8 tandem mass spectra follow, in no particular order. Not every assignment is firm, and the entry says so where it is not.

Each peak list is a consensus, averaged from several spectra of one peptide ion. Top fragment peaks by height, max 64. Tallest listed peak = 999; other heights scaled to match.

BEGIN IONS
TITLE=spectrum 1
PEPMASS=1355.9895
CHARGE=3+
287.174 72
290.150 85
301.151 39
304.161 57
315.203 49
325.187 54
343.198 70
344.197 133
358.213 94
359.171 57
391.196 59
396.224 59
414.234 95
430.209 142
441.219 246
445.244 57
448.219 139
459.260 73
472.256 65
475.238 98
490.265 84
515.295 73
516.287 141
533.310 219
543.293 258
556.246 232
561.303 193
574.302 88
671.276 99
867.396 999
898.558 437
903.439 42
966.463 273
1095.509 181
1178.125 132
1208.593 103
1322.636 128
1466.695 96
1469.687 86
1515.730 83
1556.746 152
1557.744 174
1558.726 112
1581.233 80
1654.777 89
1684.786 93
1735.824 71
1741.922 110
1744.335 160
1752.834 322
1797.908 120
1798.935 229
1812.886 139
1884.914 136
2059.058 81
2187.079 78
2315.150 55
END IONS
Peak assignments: y7 867.40, b16 1752.83, y8 966.46, b6-H2O 543.29, y3 441.22, y4 556.25, a6 533.31, b6 561.30, y9 1095.51, y13 isotope 1557.74, y30-H2O(2+) 1744.34, y13 1556.75, b5-H2O 430.21, b5 448.22, y16 1884.91, int(PVF) 344.20, y11 1322.64, y13 2nd isotope 1558.73, y10 1208.59, y5 671.28, int(PVFM) 475.24, y25(2+) 1466.70, y14 1684.79, int(PVFMV) 574.30, y12 1469.69, b3 290.15, b16-NH3 1735.82, int(ATGL) 343.20, b4 391.20, y2 304.16
Top hit: AFATGLPVFMVN[+0.9840]TN[+0.9840]TWQTSLSLQSFNLEVPVDDHER
Probability correct: 0.98

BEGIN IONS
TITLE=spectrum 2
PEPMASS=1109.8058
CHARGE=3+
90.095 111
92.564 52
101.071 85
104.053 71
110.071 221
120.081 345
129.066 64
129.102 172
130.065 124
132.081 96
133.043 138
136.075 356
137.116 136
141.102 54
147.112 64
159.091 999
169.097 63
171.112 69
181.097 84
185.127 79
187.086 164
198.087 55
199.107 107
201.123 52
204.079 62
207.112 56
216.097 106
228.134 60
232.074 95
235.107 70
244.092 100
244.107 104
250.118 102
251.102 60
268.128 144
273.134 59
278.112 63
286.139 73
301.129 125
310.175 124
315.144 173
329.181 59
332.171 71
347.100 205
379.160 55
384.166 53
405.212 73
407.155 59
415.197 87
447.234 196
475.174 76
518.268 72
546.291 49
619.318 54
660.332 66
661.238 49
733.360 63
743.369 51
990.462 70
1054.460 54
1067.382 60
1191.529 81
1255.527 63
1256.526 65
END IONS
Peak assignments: imm(W) 159.09, imm(Y) 136.08, imm(F) 120.08, imm(H) 110.07, int(C[+57.0215]AD) 347.10, y3 447.23, b3 315.14, y1-H2O 129.10, int(PTS-H2O) 268.13, imm(C(cam)) 133.04, int(HY) 301.13, y2 310.18, int(PT) 199.11, int(NT) 216.10, int(GW) 244.11, int(YN-CO) 250.12, int(NE) 244.09, int(C[+57.0215]A) 232.07, a2 101.07, int(PT-H2O) 181.10, b4 475.17, int(PTS) 286.14, y4 518.27, imm(M) 104.05, int(SF) 235.11, y9-CH4SO 990.46, int(PT-CO) 171.11, int(PTSFLN) 660.33, y11 1256.53, y1 147.11, b2 129.07, int(YN) 278.11, y6 733.36, int(C[+57.0215]A-CO) 204.08, int(LN) 228.13, b9 1067.38, int(HY-CO) 273.13, int(YNE) 407.16, int(LNT) 329.18, int(SF-CO) 207.11, int(NT-H2O) 198.09, y9 1054.46, y5 619.32, int(LS) 201.12, b6 661.24, int(PTSFL) 546.29
Top hit: AGWC[+57.0215]ADYNEPTSFLNTMLSN[+0.9840]SSM[+15.9949]NTAHYK
Probability correct: 0.40
Also possible: AGWC[+57.0215]ADYNEPTSFLN[+0.9840]TMLSNSSM[+15.9949]NTAHYK (prob. 0.40); AGWC[+57.0215]ADYN[+0.9840]EPTSFLNTMLSNSSM[+15.9949]NTAHYK (prob. 0.05)

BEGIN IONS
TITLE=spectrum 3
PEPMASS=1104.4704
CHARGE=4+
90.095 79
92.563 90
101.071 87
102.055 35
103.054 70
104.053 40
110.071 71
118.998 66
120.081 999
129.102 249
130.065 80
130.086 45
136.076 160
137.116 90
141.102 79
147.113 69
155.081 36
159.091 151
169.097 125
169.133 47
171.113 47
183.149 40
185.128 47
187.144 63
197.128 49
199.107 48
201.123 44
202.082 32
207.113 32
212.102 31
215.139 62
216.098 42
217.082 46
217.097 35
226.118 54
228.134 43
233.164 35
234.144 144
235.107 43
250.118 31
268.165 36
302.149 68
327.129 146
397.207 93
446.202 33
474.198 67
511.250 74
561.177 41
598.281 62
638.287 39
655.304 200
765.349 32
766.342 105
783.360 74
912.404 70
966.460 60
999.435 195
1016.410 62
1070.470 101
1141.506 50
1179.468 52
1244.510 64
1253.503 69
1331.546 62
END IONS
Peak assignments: imm(F) 120.08, y1-H2O 129.10, y6 655.30, y9 999.44, imm(Y) 136.08, imm(W) 159.09, int(PDN) 327.13, y2 234.14, b7 766.34, y10 1070.47, y3 397.21, imm(Q) 101.07, y7 783.36, y4 511.25, imm(H) 110.07, y8 912.40, y1 147.11, int(PDNF) 474.20, y12 1244.51, int(TL-CO) 187.14, b19(2+) 1016.41, int(TL) 215.14, y5 598.28, y13 1331.55, b9 966.46, b22(2+) 1179.47, y11 1141.51, int(TL-H2O) 197.13, y3(2+) 199.11, int(SE) 217.08, y1-NH3 130.09, int(TV) 201.12, int(FS) 235.11, imm(M) 104.05, b6 638.29, imm(E) 102.06, int(FS-H2O) 217.10, int(SN) 202.08, y7-H2O 765.35, int(FS-CO) 207.11
Top hit: AKDGEHQTVMMGWTGDN[+0.9840]GDPDNFFATLFSCAASEQGSNYSK
Probability correct: 0.85
Also possible: other (prob. 0.15)

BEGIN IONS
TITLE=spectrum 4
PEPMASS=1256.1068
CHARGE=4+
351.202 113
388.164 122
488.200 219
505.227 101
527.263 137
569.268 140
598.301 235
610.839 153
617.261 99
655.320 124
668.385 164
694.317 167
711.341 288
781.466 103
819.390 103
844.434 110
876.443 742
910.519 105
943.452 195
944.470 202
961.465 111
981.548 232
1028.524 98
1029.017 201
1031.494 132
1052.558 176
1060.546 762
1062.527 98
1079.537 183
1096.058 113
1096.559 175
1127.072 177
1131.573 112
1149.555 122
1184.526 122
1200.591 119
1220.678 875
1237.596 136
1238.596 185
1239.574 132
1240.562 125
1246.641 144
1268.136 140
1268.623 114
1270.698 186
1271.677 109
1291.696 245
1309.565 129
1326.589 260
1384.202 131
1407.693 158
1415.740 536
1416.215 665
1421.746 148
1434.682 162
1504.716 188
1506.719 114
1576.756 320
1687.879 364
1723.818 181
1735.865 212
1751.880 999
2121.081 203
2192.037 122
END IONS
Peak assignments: y17 1751.88, y12 1220.68, y21(2+) 1060.55, y17(2+) 876.44, y29(2+) 1416.22, y17-CH4SO 1687.88, y13 1291.70, b7-H2O 598.30, y9 981.55, int(PMMQ) 488.20, y29(3+) 944.47, b10 943.45, b15 1504.72, y34(2+) 1723.82, y22(2+) isotope 1096.56, y6 668.39, y29-NH3(2+) 1407.69, y12(2+) 610.84, y26(2+) 1268.14, y29-CH4SO(2+) 1384.20, int(PVMQQA) 655.32, int(MQQ) 388.16, y34(3+) 1149.56, y26(2+) isotope 1268.62, y22(2+) 1096.06, y23(2+) 1131.57, y17-CH4SO(2+) 844.43, y8 910.52, y7 781.47, y16-NH3(2+) 819.39
Top hit: AAPAASFPVMQQAYAAPMMQQPAQSN[+0.9840]AAAPATVPSM[+15.9949]EAPAAAEISGHIVR
Probability correct: 0.90

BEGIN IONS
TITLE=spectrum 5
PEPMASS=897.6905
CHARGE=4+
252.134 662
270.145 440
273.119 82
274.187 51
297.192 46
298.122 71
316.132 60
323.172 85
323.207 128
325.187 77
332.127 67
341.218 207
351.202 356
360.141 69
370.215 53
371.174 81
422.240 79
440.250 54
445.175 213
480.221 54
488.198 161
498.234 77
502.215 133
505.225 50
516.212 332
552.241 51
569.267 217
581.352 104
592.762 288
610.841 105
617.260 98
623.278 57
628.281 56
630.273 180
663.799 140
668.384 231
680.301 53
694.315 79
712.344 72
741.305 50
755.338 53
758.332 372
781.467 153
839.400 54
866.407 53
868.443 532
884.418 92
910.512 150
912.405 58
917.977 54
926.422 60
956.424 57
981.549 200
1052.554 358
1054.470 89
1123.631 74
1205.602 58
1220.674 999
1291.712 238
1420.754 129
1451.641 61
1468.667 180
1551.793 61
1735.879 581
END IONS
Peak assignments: y12 1220.67, y17 1735.88, y17(2+) 868.44, b7 758.33, int(PSMEA) 516.21, y13 1291.71, y6 668.38, int(PAQSNA) 569.27, int(PSME) 445.18, y9 981.55, b6 630.27, b15 1468.67, int(PMMQ) 488.20, y7 781.47, y8 910.51, b5 502.22, y14 1420.75, y12(2+) 610.84, y5 581.35, b10 1054.47, int(SNA) 273.12, b4 371.17, int(PAQSN) 498.23, y11 1123.63, int(PSM-H2O) 298.12, int(PMM) 360.14, int(MEA) 332.13, y15 1551.79, b15-NH3 1451.64, b9 926.42, int(PSM) 316.13, y18(2+) 917.98, y2 274.19, b7-NH3 741.31
Top hit: AAPMMQQPAQSNAAAP[+15.9949]ATVPSMEAPAAAEISGHIVR
Probability correct: 0.95

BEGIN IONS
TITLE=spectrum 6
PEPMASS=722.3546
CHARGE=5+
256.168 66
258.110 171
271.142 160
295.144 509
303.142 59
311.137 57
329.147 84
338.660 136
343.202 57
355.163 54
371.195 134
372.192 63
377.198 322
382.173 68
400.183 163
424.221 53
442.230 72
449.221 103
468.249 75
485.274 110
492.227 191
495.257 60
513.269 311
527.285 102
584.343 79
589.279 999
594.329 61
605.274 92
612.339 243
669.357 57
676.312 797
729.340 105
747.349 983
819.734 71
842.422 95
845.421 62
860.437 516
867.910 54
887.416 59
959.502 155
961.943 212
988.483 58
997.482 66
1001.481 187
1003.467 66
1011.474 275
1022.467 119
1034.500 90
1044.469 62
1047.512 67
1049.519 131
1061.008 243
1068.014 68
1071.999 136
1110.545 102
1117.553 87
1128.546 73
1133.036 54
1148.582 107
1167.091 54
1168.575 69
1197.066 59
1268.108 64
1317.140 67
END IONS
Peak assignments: y5 589.28, y7 747.35, y6 676.31, y8 860.44, y5(2+) 295.14, y3 377.20, b6 513.27, b7 612.34, y4 492.23, int(GAE) 258.11, b5 400.18, b4 271.14, y9 959.50, y6(2+) 338.66, int(GAEL) 371.20, a6 485.27, y7-H2O 729.34, y8-H2O 842.42, int(AGAE) 329.15, a7 584.34, b5-H2O 382.17, a5 372.19, b11 1044.47, b7-H2O 594.33, b6-H2O 495.26, b8 669.36
Top hit: AAGAELVGMEDLADQIKKGEM[+15.9949]NFDVVIASPDAMR
Probability correct: 0.80
Also possible: AAGAELVGM[+15.9949]EDLADQIKKGEMNFDVVIASPDAMR (prob. 0.10)

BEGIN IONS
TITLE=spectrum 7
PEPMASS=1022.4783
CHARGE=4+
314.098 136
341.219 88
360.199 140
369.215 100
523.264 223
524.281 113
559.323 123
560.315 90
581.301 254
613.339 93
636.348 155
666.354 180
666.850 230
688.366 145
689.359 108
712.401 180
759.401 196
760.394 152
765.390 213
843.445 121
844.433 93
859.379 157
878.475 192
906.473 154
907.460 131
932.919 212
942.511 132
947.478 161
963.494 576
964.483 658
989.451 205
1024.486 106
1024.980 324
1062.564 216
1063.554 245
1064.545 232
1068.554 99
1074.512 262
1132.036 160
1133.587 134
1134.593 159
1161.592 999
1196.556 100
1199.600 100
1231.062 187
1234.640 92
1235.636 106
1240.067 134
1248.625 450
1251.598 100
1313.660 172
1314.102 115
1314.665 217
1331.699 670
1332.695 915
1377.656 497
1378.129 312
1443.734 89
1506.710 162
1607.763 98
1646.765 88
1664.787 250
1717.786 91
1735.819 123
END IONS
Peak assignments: y13 1332.70, y9 964.48, b18(2+) 1024.98, b24(2+) 1378.13, b19(2+) 1074.51, y10 1063.55, y10 isotope 1064.55, y13(2+) 666.85, y13-H2O 1314.67, b16(2+) 932.92, b17(2+) 989.45, b22-H2O(2+) 1231.06, b12 1313.66, b20(2+) 1132.04, y11 1134.59, b15(2+) 859.38, y7 760.39, b22(2+) 1240.07, y8 907.46, y6 689.36, y12 1235.64, int(PTAV) 369.22, b21(2+) 1196.56, b15 1717.79, y5 560.32, y14-H2O 1443.73
Top hit: AADNKKPVN[+0.9840]SWTC[+57.0215]EDFLAVDESFQ[+0.9840]PTAVGFAEALNN[+0.9840]K
Probability correct: 0.25
Also possible: AADN[+0.9840]KKPVNSWTC[+57.0215]EDFLAVDESFQ[+0.9840]PTAVGFAEALNN[+0.9840]K (prob. 0.25); AADNKKPVN[+0.9840]SWTC[+57.0215]EDFLAVDESFQ[+0.9840]PTAVGFAEALN[+0.9840]NK (prob. 0.25); AADN[+0.9840]KKPVNSWTC[+57.0215]EDFLAVDESFQ[+0.9840]PTAVGFAEALN[+0.9840]NK (prob. 0.25)

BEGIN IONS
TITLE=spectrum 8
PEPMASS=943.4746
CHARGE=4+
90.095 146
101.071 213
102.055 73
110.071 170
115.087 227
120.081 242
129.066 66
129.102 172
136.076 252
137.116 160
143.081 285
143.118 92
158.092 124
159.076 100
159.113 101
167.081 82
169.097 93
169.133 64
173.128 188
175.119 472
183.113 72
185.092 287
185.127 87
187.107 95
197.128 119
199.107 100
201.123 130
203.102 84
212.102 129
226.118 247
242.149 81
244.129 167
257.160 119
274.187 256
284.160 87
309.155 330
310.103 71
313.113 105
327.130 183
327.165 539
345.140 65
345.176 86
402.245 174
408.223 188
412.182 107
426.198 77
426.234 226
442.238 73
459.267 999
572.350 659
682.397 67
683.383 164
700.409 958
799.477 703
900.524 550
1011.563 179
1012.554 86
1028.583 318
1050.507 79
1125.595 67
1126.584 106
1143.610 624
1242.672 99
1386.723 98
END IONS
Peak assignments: y4 459.27, y6 700.41, y7 799.48, y5 572.35, y10 1143.61, y8 900.52, b4-H2O 327.17, y1 175.12, y9 1028.58, int(TT-H2O) 185.09, b2 143.08, y2 274.19, b3-H2O 226.12, imm(F) 120.08, a2 115.09, b5-H2O 426.23, imm(Q) 101.07, int(TV-CO) 173.13, int(DQT-H2O) 327.13, y9-NH3 1011.56, y3 402.25, imm(H) 110.07, b3 244.13, y6-NH3 683.38, int(TV) 201.12, y1-NH3 158.09, y2-NH3 257.16, y10-NH3 1126.58, int(SV-CO) 159.11, int(GT) 159.08, y11 1242.67, y13 1386.72, int(SV) 187.11, int(SV-H2O) 169.10, y9-NH3 isotope 1012.55, b4 345.18, int(TT) 203.10, int(QL) 242.15, b22(2+) 1050.51, y4-NH3 442.24, imm(E) 102.06, int(TV-H2O) 183.11, y10-H2O 1125.60, int(AG) 129.07, int(DQT) 345.14
Top hit: AATTVN[+0.9840]GGTVHFKGEVVNAACAVDAGSVDQTVQLGQVR
Probability correct: 0.70
Also possible: AATTVNGGTVHFKGEVVN[+0.9840]AACAVDAGSVDQTVQLGQVR (prob. 0.20)

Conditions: Derived from Escherichia coli. The fragmentation method was HCD.